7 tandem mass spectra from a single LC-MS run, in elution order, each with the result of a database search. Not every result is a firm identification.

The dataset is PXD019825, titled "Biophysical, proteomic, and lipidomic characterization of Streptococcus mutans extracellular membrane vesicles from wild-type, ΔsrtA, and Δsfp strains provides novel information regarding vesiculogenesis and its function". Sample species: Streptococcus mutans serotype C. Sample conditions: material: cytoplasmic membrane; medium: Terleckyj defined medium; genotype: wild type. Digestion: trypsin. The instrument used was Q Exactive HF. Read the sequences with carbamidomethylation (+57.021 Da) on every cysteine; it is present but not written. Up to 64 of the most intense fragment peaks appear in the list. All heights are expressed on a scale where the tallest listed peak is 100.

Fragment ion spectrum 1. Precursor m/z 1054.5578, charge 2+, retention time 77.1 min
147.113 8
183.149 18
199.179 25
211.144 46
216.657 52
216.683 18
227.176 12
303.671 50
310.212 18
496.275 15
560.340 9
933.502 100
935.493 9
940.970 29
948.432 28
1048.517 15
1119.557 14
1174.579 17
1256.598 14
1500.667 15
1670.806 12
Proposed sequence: LIPIVADEHADPEFGTGVVK as its M+1 isotope [good]
Assignments: y1 at 147.113, y6 at 560.340, y9 at 933.502, y10 at 1048.517, y11 at 1119.557, y14 at 1500.667, y16 at 1670.806, y18^2 at 940.970, b2 at 227.176, a2 at 199.179, int(IP-CO) at 183.149, int(IP) at 211.144, int(PIV) at 310.212, int(PIVAD) at 496.275

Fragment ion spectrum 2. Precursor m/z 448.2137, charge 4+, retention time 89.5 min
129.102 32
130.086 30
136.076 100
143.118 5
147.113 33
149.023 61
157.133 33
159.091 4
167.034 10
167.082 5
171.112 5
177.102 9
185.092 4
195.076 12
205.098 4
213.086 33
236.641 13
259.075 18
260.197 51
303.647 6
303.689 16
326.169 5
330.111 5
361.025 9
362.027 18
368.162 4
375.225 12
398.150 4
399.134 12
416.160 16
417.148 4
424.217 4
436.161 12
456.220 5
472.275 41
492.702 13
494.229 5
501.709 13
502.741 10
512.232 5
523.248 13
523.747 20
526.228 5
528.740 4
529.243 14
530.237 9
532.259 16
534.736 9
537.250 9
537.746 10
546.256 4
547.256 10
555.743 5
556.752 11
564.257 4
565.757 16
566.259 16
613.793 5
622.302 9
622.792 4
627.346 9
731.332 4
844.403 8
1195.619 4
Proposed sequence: QM[Oxidation]ASILAVAESYPDLK and a calcium ion in place of two protons (+37.947 Da), position not fixed by the fragments [tentative]
Assignments: y1 at 147.113, y2 at 260.197, y3 at 375.225, y4 at 472.275, y4^2 at 236.641, y9^2 at 530.237, y10^2 at 565.757, y11^2 at 622.302, b5 at 547.256, y1-H2O at 129.102, y1-NH3 at 130.086, y10-H2O^2 at 556.752, y11-NH3^2 at 613.793, b2-NH3 at 259.075, b3-NH3 at 330.111, b4-H2O at 416.160, b4-NH3 at 417.148, b5-H2O at 529.243, int(AV-CO) at 143.118, int(AV) at 171.112, int(PD-CO) at 185.092, int(PD) at 213.086, int(PDL) at 326.169, immonium Y at 136.076, y10^2 M+1 at 566.259

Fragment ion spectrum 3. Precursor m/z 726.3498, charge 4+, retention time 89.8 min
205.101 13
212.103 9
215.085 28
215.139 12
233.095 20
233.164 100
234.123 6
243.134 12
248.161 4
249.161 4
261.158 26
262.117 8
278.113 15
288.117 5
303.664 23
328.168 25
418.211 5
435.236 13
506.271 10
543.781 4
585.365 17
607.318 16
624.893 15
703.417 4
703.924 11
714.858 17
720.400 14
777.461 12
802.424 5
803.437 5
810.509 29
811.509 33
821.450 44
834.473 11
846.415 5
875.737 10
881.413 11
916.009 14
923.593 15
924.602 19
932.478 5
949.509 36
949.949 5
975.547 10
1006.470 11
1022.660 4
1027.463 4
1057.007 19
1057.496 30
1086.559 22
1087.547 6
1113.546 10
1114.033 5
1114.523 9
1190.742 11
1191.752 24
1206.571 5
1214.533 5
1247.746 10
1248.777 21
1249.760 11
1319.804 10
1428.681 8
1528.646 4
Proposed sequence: not identified

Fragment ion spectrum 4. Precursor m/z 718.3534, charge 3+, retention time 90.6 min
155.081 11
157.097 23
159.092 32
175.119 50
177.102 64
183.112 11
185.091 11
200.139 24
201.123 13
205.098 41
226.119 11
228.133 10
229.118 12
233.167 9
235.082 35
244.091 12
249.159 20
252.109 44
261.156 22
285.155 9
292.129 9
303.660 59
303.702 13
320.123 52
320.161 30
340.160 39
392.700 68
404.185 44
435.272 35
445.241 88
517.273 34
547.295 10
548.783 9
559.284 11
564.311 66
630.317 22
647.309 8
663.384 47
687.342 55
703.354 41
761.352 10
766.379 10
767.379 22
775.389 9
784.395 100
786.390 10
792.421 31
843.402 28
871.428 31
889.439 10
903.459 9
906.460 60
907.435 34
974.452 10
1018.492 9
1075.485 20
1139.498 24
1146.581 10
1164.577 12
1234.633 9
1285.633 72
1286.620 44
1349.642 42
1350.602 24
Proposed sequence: GFDLGNAKPITM[Oxidation]GMWIGGDR as its M+1 isotope [tentative]; GFDLGNAKPITMGM[Oxidation]WIGGDR as its M+1 isotope [speculative]
The doubt is over which residue is modified.
Assignments (top candidate): y1 at 175.119, y4 at 404.185, y5 at 517.273, y6 at 703.354, y10 at 1139.498, y12 at 1349.642, b2 at 205.098, b3 at 320.123, y9-CH4SO at 974.452, y12-CH4SO at 1285.633, y14-NH3^2 at 766.379, b8-NH3 at 786.390, a2 at 177.102, a3 at 292.129, int(IGG) at 228.133, int(LGN) at 285.155, immonium W at 159.092

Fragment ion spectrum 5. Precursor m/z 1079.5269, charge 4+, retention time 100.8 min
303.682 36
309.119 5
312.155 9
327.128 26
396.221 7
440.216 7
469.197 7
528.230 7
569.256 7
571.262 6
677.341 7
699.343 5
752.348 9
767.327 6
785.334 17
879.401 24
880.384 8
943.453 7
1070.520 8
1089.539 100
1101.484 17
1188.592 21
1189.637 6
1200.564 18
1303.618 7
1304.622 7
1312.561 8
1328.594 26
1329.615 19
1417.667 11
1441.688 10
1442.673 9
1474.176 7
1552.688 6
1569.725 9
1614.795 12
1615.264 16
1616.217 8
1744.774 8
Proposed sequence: EQSLEDTIVAPAINPN[Deamidated]QEIWKKDEFDDVPLSDTQETAK [speculative]; EQSLEDTIVAPAIN[Deamidated]PNQEIWKKDEFDDVPLSDTQETAK [speculative]; EQSLEDTIVAPAINPNQ[Deamidated]EIWKKDEFDDVPLSDTQETAK [speculative]; EQSLEDTIVAPAINPNQEIWKKDEFDDVPLSDTQETAK as its M+1 isotope [speculative]
The extra dalton could be deamidation or an isotope peak.
Assignments (top candidate): y6 at 677.341, y8 at 879.401, y10 at 1089.539, y11 at 1188.592, y12 at 1303.618, y24^2 at 1417.667, y28^2 at 1615.264, b3-H2O at 327.128, b4-H2O at 440.216, b5-H2O at 569.256, b7-H2O at 785.334, int(DVP) at 312.155, int(PAIN) at 396.221, y12 M+1 at 1304.622

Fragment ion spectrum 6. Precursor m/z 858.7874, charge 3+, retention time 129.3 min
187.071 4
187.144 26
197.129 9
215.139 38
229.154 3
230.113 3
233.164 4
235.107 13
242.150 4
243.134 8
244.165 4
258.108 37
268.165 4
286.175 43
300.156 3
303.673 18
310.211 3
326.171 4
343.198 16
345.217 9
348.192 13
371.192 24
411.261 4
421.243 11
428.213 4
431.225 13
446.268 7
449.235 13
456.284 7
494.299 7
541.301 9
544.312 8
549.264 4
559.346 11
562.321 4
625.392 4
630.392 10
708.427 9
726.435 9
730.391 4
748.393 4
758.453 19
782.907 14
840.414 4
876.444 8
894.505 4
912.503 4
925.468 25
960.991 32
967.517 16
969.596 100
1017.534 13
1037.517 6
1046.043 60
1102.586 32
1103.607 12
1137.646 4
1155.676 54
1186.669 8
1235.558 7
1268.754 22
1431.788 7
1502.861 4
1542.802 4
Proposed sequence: AGEIIGIAGIDGNGQSELVQAITGLR plus a sodium ion in place of a proton (+21.982 Da), site not determined [good]
Assignments: y4 at 446.268, y5 at 559.346, y6 at 630.392, y7 at 758.453, y11 at 1186.669, y15 at 1542.802, y16^2 at 840.414, y18^2 at 925.468, y19^2 at 960.991, y20^2 at 1017.534, y21^2 at 1046.043, y22^2 at 1102.586, b3 at 258.108, b4 at 371.192, b6 at 541.301, y21-NH3^2 at 1037.517, a3 at 230.113, a4 at 343.198, int(GIA) at 242.150, int(AIT-H2O) at 268.165, int(AIT) at 286.175, int(GEI) at 300.156

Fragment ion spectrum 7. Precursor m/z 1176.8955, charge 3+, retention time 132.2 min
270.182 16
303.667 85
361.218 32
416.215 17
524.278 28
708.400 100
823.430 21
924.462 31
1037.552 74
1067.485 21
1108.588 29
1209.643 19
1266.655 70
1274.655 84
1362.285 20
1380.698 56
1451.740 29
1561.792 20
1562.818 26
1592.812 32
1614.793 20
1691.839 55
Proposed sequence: STINLFNSM[Oxidation]GDVGGNAATFYANGTALTDALYSVR as its M+1 isotope [fair]; STINLFN[Deamidated]SM[Oxidation]GDVGGNAATFYANGTALTDALYSVR [speculative]; STINLFNSM[Oxidation]GDVGGN[Deamidated]AATFYANGTALTDALYSVR [speculative]
The extra dalton could be deamidation or an isotope peak.
Assignments (top candidate): y3 at 361.218, y4 at 524.278, y6 at 708.400, y7 at 823.430, y8 at 924.462, y9 at 1037.552, y10 at 1108.588, y11 at 1209.643, y12 at 1266.655, y13 at 1380.698, y14 at 1451.740, y15 at 1614.793, b4 at 416.215